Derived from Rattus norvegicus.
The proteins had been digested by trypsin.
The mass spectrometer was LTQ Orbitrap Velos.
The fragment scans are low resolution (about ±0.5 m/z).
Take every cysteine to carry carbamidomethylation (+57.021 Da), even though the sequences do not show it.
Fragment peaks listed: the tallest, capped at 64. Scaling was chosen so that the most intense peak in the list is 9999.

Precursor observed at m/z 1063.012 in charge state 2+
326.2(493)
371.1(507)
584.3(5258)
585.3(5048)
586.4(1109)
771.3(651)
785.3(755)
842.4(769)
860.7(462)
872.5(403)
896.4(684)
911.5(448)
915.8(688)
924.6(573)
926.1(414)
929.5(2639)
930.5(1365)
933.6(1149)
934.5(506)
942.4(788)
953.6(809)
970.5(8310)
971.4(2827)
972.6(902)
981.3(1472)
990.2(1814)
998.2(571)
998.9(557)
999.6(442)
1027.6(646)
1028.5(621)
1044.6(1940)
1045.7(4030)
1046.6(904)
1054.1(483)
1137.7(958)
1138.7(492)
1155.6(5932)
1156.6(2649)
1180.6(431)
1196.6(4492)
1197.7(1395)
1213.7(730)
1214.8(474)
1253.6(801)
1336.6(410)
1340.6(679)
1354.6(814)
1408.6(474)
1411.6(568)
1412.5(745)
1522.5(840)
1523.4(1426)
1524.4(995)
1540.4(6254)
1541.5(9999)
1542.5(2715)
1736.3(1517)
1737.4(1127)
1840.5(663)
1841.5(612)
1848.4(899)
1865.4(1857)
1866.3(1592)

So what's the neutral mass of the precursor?
2124.009 Da [(m/z − 1.00728) × 2].

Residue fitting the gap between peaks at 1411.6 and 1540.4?
For a gap of 128.8, the match is glutamate (E), with residue mass 129.0.

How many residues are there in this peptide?
21 residues long.

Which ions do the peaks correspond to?
  371.1 y3-H2O
  584.3 b6
  785.3 b8
  842.4 b9
  872.5 y8
  911.5 y9-H2O
  929.5 y9
  930.5 y9 13C
  933.6 b19++
  942.4 a10
  970.5 b10
  971.4 b10 13C
  990.2 b20++ or y19-H2O++
  998.9 y19++
  1054.1 parent-H2O++
  1137.7 y11-H2O
  1155.6 y11
  1156.6 y11 13C
  1196.6 b12
  1197.7 b12 13C
  1253.6 b13
  1336.6 b14-H2O
  1340.6 y13
  1354.6 b14
  1411.6 b15
  1522.5 b16-H2O
  1540.4 b16
  1541.5 y15
  1542.5 y15 13C

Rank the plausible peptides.
  GARPSDSNGQPEGTGEPVELK [99%]

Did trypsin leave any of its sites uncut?
There are none.

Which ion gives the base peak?
Ion y15 is the peak at m/z 1541.5: the last 15 residues (SNGQPEGTGEPVELK), charge 1+.